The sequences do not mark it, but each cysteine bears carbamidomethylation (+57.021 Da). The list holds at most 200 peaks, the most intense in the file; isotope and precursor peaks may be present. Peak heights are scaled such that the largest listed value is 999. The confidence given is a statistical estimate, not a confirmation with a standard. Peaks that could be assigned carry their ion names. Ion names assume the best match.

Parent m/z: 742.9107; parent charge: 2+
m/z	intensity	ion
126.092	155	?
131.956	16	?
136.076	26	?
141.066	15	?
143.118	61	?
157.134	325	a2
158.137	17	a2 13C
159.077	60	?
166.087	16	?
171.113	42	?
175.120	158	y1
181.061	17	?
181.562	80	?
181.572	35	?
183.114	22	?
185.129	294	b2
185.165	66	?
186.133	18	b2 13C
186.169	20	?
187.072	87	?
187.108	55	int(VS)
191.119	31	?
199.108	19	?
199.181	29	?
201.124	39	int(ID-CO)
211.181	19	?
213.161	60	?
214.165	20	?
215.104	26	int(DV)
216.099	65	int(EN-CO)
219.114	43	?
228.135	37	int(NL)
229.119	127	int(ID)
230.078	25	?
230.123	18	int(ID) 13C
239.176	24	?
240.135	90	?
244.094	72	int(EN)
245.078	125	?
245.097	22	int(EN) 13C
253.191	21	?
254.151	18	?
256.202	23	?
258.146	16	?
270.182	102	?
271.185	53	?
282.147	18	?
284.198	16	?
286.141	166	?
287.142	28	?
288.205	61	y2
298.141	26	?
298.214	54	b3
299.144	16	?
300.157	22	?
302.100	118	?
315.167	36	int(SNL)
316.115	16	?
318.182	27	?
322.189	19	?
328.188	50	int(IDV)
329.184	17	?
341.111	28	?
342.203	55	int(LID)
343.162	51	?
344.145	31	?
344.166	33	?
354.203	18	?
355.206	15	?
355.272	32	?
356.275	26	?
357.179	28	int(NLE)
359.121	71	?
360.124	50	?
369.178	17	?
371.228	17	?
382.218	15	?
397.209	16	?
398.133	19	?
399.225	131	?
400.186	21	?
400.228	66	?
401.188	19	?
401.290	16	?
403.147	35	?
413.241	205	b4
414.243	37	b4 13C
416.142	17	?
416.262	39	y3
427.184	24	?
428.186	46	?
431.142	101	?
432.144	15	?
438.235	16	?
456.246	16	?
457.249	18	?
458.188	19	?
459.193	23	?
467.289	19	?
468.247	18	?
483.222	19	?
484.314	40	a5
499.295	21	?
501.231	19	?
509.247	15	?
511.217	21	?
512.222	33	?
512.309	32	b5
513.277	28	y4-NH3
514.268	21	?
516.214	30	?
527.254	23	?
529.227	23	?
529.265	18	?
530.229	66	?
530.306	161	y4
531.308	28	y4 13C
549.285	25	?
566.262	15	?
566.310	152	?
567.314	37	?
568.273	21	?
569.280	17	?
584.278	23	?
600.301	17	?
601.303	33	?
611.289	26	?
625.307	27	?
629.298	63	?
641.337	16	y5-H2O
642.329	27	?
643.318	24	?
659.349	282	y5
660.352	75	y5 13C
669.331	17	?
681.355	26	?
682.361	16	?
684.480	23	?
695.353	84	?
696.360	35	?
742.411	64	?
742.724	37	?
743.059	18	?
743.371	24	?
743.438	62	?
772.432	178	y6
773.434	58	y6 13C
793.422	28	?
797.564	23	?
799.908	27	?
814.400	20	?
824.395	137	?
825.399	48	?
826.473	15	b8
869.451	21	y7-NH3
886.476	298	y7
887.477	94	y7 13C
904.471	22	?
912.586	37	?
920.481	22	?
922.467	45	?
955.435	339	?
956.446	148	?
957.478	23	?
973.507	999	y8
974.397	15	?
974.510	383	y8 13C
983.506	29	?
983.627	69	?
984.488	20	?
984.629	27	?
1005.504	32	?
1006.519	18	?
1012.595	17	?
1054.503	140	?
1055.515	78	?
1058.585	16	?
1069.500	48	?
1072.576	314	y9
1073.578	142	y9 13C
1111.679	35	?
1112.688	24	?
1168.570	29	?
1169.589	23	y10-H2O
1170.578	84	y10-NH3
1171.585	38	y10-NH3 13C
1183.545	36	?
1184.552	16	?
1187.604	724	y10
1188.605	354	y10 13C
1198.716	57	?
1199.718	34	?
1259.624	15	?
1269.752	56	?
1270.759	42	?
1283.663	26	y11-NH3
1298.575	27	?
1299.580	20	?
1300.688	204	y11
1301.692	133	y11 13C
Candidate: ALIDVSNLENQIR
Confidence in the match: 99%
Other contenders: n/a
Chemical formula: C63H109N19O22; Calculated mass: 1483.7995 Da; Share of listed intensity explained: 52%; Order not fixed by the main ion series: A1-L2
Probable co-eluting peptide: DADEVMEEPFFR/2 at m/z 742.83, with b2 187.072, b3 302.100, y2 322.189, b4 431.142, y4 566.310, y5 695.353, y6 824.395, y7 955.435, y8 1054.503, y9 1183.545, y10 1298.575

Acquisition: Origin (species): Saccharomyces cerevisiae. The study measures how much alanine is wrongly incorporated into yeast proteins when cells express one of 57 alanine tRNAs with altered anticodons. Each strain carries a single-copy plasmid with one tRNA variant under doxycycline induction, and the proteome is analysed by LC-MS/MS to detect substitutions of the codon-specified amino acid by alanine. The digestion used trypsin. Note that the data were acquired on Orbitrap Eclipse with HCD fragmentation.